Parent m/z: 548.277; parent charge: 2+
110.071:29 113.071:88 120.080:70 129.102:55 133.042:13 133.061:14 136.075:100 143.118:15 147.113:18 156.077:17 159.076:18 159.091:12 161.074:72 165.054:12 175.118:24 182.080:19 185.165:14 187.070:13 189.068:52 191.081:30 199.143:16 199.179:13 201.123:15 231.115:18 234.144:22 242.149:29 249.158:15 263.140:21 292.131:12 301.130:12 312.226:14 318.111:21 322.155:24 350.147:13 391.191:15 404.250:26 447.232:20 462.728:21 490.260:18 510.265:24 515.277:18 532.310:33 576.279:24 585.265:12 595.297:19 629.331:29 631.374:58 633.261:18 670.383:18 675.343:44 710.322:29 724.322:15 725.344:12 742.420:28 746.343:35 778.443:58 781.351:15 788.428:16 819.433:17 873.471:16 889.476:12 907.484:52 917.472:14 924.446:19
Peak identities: 147.113 y1 +K, 234.144 y2 +S, 404.250 y4 +GL, 532.310 y5 +Q, 631.374 y6 +V, 778.443 y7 +F, 907.484 y8 +E, 189.068 b2 +GM, 318.111 b3 +E, 129.102 y1-H2O, 515.277 y5-NH3, 889.476 y8-H2O, 161.074 a2, 120.080 immonium F
Candidate: GMEFVQGLSK [0.99]
Modifications: none
Calculated monoisotopic mass: 1094.5430 Da
Share of listed intensity explained: 34%
Cleavages seen: 7 of 9
Source protein: E3 ubiquitin-protein ligase RNF213 (RNF213, Q63HN8)
Protein's organism: Homo sapiens
Precursor neutral mass: 1094.539 Da

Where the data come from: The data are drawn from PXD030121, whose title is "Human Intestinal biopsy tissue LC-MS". The sample is from Homo sapiens. The sample: material: colon biopsy tissue; clinical group: severe ulcerative colitis; treatment: none (no infliximab history). Digestion protease: trypsin. Mass spectrometer Orbitrap Exploris 480, fragmentation HCD.